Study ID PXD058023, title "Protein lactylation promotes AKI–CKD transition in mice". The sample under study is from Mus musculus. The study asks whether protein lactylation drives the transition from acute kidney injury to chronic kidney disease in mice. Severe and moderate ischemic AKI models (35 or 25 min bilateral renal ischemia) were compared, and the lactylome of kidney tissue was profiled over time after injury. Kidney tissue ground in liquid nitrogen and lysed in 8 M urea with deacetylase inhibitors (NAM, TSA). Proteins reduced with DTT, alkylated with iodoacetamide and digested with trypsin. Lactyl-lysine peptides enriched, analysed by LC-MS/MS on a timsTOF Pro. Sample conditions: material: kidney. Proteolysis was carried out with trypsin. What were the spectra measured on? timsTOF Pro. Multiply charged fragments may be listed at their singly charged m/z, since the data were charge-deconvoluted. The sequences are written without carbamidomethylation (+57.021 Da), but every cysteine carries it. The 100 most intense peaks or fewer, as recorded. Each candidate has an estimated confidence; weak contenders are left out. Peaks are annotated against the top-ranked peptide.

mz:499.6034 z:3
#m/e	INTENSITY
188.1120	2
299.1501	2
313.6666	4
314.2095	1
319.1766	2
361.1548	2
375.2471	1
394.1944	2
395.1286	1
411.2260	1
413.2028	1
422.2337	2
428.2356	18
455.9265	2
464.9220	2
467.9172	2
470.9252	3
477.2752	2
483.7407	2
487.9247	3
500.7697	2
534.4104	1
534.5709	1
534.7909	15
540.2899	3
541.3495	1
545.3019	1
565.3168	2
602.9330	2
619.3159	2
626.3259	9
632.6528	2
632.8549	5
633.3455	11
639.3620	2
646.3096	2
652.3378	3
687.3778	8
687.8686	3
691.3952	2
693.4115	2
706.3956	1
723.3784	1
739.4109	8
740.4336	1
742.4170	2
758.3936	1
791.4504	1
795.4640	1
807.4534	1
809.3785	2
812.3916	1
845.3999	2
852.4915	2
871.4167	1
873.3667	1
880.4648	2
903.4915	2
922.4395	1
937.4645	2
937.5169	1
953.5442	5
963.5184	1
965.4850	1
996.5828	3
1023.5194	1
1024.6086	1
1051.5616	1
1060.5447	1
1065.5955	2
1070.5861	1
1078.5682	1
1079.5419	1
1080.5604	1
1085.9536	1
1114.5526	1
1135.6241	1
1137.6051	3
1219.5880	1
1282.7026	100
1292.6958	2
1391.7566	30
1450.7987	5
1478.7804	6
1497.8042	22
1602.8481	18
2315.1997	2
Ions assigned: 626.3259 -> y5 | 313.6666 -> y5++ | 739.4109 -> y6 | 852.4915 -> y7 | 953.5442 -> y8 | 477.2752 -> y8++ | 534.7909 -> y9++ | 1282.7026 -> y10 | 428.2356 -> y10+++ | 691.3952 -> y11++ | 758.3936 -> b6 | 632.8549 -> y10-H2O++ | 633.3455 -> y10-NH3++ | 411.2260 -> b3-H2O | 1219.5880 -> b10-H2O | 314.2095 -> int VK[hydroxyisobutyryl]
Putative IDs:
* DVK[hydroxyisobutyryl]DTILHDNLK: 0.90
Modified residues: hydroxyisobutyrylation on K3
Molecular formula: C65H109N17O23
Share of listed intensity explained: 49%
Bonds covered: 7 of 11
Measured neutral mass: 1495.788 Da